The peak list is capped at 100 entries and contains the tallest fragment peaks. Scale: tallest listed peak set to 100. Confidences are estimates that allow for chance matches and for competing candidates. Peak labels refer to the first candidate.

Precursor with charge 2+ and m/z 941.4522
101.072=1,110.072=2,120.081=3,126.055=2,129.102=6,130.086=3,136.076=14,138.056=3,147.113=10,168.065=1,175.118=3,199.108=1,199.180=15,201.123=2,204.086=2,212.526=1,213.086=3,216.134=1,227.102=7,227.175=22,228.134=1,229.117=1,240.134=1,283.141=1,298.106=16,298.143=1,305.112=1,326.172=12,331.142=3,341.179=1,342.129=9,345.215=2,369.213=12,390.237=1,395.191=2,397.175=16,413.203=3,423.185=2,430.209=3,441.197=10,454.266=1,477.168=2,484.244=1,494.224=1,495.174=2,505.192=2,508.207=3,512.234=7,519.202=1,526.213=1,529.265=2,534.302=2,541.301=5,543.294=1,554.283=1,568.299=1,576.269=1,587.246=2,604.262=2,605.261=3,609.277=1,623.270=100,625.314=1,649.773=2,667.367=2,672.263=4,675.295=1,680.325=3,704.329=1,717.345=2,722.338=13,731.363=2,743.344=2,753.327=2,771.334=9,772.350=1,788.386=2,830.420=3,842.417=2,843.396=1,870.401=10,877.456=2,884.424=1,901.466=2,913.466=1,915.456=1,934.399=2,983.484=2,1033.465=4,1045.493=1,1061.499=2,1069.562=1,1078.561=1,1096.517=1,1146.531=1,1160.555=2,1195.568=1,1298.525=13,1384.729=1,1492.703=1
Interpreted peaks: 147.113 = y1 +K, 298.106 = y2 +C(triox), 397.175 = y3 +V, 526.213 = y4 +E, 623.270 = y5 +P, 722.338 = y6 +V, 576.269 = y10²⁺, 227.175 = b2 +IL, 390.237 = b3 +Y, 731.363 = b6 +PDE, 830.420 = b7 +V, 901.466 = b8 +A, 1061.499 = b9 +C(cam), 1160.555 = b10 +V, 129.102 = y1-H2O, 130.086 = y1-NH3, 508.207 = y4-H2O, 605.261 = y5-H2O, 704.329 = y6-H2O, 199.180 = a2, 199.108 = int. PE-CO, 201.123 = int. EV-CO, 213.086 = int. PD, 227.102 = int. PE, 229.117 = int. EV, 326.172 = int. VPE, 331.142 = int. VAC(cam), 342.129 = int. PDE, 430.209 = int. VAC(cam)V, 441.197 = int. PDEV, 477.168 = int. PEVC(triox), 505.192 = int. YPDE, 512.234 = int. PDEVA, 672.263 = int. PDEVAC(cam), 136.076 = imm. Y
Likeliest peptide: ILYPDEVAC(cam)VVPEVC(triox)K
Chance of being right: 85%
Other candidates: none in contention
Elemental formula: C82H132N18O28S2
Organism: Mus musculus
Order taken from the database: P4-E6

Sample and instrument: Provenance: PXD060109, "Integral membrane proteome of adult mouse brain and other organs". Material from Mus musculus was analysed. Recorded for this sample: genotype: wild type; material: kidney; extract: integral membrane fraction (carbonate-extracted); time: adult. Proteolysis was carried out with trypsin.